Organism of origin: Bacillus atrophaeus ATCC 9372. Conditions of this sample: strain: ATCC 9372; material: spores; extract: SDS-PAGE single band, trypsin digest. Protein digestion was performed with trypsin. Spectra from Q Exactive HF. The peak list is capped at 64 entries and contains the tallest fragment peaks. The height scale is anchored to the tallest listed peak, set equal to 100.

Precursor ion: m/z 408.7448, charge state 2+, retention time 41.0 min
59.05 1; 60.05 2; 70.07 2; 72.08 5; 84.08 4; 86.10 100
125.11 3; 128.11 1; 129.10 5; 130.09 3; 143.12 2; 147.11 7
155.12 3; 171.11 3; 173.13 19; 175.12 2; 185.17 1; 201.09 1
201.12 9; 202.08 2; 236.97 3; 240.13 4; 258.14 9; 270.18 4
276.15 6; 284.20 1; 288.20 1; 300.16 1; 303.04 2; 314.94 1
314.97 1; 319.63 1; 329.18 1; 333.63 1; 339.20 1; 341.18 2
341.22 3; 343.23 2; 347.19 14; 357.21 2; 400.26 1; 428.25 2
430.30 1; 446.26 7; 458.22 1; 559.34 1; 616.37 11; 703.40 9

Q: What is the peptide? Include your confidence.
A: LSGLVAEK - 99%

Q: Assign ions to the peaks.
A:
ion	m/z
immonium L/I	86.10
a2+	173.13
y3+	347.19
y6+	616.37
b3+	258.14
b2+	201.12
y7+	703.40
y1+	147.11
y4+	446.26
y2+	276.15
immonium V	72.08
y1-H2O+	129.10
b3-H2O+	240.13
GLV internal	270.18
immonium K-NH3	84.08
y1-NH3+	130.09
GL internal	171.11
GLVA internal	341.22
immonium S	60.05
y4-H2O+	428.25
SGLV internal	357.21
GL-CO internal	143.12
y3-H2O+	329.18
LVA internal	284.20
VAE internal	300.16
y5+	559.34
AE internal	201.09

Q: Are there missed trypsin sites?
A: No.